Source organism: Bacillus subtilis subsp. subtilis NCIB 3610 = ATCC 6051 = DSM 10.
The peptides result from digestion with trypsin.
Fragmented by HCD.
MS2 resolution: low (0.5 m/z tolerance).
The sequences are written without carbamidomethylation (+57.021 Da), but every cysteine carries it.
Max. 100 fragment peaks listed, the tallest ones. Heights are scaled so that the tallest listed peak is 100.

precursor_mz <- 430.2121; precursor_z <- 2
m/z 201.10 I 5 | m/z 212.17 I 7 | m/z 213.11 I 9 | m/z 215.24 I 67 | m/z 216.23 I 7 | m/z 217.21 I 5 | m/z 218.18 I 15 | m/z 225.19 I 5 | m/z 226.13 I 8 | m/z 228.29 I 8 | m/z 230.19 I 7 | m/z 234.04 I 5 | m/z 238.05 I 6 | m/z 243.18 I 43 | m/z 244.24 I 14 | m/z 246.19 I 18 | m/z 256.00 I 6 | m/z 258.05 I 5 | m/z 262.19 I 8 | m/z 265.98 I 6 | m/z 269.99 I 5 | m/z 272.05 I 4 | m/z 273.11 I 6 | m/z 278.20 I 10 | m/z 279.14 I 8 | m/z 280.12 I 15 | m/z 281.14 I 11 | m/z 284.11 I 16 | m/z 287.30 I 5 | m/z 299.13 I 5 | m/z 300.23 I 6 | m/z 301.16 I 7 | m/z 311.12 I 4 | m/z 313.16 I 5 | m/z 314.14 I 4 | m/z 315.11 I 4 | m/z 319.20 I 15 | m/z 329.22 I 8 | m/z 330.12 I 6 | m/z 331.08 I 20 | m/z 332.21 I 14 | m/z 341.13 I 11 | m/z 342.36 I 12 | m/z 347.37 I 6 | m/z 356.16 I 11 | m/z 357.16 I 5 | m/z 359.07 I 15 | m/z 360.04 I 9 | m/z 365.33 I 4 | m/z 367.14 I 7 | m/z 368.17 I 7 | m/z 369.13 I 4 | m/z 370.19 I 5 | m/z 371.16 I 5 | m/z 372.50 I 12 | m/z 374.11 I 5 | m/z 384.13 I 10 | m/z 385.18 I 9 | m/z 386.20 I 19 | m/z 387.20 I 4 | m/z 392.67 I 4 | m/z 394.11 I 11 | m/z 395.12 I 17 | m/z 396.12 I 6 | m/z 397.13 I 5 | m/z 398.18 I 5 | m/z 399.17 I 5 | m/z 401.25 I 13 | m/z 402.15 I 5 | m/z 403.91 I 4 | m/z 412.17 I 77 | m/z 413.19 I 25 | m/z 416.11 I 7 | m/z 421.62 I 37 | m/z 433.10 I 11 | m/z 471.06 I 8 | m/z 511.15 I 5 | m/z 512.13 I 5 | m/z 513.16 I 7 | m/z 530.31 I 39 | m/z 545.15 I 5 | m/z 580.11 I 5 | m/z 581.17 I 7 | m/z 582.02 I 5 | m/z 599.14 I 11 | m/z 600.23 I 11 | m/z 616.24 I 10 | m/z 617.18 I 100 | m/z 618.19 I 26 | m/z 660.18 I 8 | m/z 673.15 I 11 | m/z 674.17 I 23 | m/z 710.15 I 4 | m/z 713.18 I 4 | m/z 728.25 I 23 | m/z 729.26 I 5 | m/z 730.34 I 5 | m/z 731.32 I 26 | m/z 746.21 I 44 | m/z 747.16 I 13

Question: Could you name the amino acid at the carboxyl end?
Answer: Residue: lysine (K).

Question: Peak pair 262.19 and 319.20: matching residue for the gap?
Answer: Gap: 57.01 | Match: glycine (G) | Residue mass: 57.02

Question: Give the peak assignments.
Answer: 262.19 y(2) | 319.20 y(3) | 433.10 y(4) | 530.31 y(5) | 617.18 y(6) | 746.21 y(7) | 243.18 b(2) | 301.16 y(3)-H2O | 225.19 b(2)-H2O | 215.24 a(2) | 421.62 prec-H2O 2+ | 618.19 y(6) iso1 | 747.16 y(7) iso1

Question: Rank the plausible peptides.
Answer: IESPNGDK (0.99)

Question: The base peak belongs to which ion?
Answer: At m/z 617.18: y(6), corresponding to the last 6 residues (SPNGDK), charge 1+.

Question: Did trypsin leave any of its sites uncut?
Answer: No missed cleavages.

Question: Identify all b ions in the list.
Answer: b2.